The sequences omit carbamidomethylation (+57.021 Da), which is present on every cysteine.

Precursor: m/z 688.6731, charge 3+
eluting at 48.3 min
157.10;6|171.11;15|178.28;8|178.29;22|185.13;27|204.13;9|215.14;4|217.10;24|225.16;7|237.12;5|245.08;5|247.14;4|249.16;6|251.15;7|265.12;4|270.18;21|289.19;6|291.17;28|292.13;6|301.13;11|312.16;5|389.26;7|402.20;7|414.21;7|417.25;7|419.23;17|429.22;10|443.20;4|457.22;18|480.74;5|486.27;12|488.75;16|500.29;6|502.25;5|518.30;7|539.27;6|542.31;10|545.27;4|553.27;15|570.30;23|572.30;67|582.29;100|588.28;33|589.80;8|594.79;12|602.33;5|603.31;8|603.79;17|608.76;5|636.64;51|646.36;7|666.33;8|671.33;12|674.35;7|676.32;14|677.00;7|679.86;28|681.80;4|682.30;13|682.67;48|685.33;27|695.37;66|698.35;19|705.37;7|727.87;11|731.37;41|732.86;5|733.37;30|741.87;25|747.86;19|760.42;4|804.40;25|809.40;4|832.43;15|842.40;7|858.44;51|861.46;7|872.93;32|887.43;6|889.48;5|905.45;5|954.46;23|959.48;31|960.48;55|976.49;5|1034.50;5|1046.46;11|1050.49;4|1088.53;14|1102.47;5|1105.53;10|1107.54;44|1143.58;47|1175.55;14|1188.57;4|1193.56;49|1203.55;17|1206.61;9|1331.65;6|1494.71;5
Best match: GVYHLYKDETYLYQSGK, 0.99
PTMs: none
Formula: C96H138N22O29
Calculated monoisotopic mass: 2063.0000 Da
Precursor error: -1.2 ppm
Matched intensity: 53%
Cleavages seen: 14 of 16
Protein: Peptide chain release factor 3 (prfC, P0A7I6)
Protein positions: 181-197
Organism: Escherichia coli
Measured neutral mass: 2062.997 Da
Matched peaks: 204.13 [y2], 291.17 [y3], 419.23 [y4], 582.29 [y5], 695.37 [y6], 858.44 [y7], 959.48 [y8], 1088.53 [y9], 1203.55 [y10], 1331.65 [y11], 666.33 [y11(2+)], 1494.71 [y12], 747.86 [y12(2+)], 804.40 [y13(2+)], 872.93 [y14(2+)], 954.46 [y15(2+)], 636.64 [y15(3+)], 157.10 [b2], 457.22 [b4], 570.30 [b5], 733.37 [b6], 861.46 [b7], 976.49 [b8], 488.75 [b8(2+)], 1105.53 [b9], 553.27 [b9(2+)], 603.79 [b10(2+)], 685.33 [b11(2+)], 741.87 [b12(2+)], 887.43 [b14(2+)], 402.20 [y4-NH3], 1188.57 [b10-H2O], 594.79 [b10-H2O(2+)], 676.32 [b11-H2O(2+)], 732.86 [b12-H2O(2+)], 429.22 [a4], 542.31 [a5], 705.37 [a6], 682.67 [precursor-H2O(3+)], 237.12 [int TY-CO], 245.08 [int DE], 251.15 [int HL], 265.12 [int TY], 292.13 [int YQ], 301.13 [int YH], 414.21 [int YHL]

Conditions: Derived from Escherichia coli. Recorded for this sample: fraction: peptide SEC fraction 11. The protein sample was treated with trypsin for digestion. Mass spectrometer: Orbitrap Fusion Lumos.